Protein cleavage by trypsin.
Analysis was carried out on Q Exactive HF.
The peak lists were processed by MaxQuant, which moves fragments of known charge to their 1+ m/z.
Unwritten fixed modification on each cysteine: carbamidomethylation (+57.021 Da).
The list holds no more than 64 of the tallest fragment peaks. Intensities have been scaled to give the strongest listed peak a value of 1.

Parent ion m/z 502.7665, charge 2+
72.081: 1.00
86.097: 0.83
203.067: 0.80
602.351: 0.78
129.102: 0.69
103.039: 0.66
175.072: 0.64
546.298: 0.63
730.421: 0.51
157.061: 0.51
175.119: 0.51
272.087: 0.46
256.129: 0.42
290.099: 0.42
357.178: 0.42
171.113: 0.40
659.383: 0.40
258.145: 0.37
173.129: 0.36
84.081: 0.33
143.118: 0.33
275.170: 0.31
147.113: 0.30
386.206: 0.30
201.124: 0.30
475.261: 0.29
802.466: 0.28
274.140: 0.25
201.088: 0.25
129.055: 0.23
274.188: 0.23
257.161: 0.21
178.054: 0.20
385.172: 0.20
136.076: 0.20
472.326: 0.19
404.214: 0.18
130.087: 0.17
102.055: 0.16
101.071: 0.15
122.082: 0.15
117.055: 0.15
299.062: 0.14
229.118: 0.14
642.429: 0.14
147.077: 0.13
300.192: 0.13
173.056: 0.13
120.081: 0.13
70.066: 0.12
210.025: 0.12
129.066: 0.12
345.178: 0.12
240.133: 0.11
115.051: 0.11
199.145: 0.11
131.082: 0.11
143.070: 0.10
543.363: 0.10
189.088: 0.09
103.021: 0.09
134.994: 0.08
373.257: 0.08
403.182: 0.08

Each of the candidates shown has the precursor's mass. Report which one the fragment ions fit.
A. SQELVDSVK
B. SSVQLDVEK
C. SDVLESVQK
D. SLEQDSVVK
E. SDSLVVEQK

Select E (SDSLVVEQK).

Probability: 0.99
Peak identities: y1 (147.113); y2 (275.170); y3 (404.214); y5 (602.351); y7 (802.466); b2 (203.067); b3 (290.099); b4 (403.182); y1-H2O (129.102); y1-NH3 (130.087); y2-H2O (257.161); y2-NH3 (258.145); y3-H2O (386.206); b3-H2O (272.087); b4-H2O (385.172); a2 (175.072); internal-SLV (300.192); internal-VEQ (357.178); immonium V (72.081); immonium K-NH3 (84.081); immonium L/I (86.097); immonium Q (101.071); immonium E (102.055)